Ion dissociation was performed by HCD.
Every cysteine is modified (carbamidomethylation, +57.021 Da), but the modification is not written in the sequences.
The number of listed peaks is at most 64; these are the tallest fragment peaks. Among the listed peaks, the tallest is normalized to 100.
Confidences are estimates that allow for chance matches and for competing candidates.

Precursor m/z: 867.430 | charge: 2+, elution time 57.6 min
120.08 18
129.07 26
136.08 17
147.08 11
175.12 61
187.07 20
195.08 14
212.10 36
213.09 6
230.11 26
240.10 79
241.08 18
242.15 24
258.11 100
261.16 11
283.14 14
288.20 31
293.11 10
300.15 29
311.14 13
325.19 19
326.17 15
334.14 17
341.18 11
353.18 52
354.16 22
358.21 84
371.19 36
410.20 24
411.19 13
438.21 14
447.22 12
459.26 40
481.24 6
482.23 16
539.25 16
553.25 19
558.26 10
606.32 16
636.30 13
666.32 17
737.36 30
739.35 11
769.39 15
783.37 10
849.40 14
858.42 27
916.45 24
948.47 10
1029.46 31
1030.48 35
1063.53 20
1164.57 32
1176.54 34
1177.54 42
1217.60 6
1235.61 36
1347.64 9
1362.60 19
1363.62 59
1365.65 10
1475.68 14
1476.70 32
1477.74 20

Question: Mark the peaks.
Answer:
b2+ 258.11
y3+ 358.21
b2-H2O+ 240.10
b3-H2O+ 353.18
y4+ 459.26
b3+ 371.19
internal PN 212.10
y10+ 1235.61
y9+ 1164.57
p-H2O++ 858.42
a2+ 230.11
internal IQ 242.15
y7+ 916.45
y8+ 1063.53
b2-NH3+ 241.08
immonium F 120.08
immonium Y 136.08
b4-NH3+ 482.23
y5+ 606.32
y6+ 769.39
internal FY-CO 283.14
internal FY 311.14
y3-NH3+ 341.18
y2+ 261.16
b4-H2O+ 481.24
y10-H2O+ 1217.60

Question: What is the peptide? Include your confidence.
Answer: QEIQATFFYFTPNK
Probability: 99%

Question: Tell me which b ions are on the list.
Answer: b2 and b3.

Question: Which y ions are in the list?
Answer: y2, y3, y4, y5, y6, y7, y8, y9 and y10.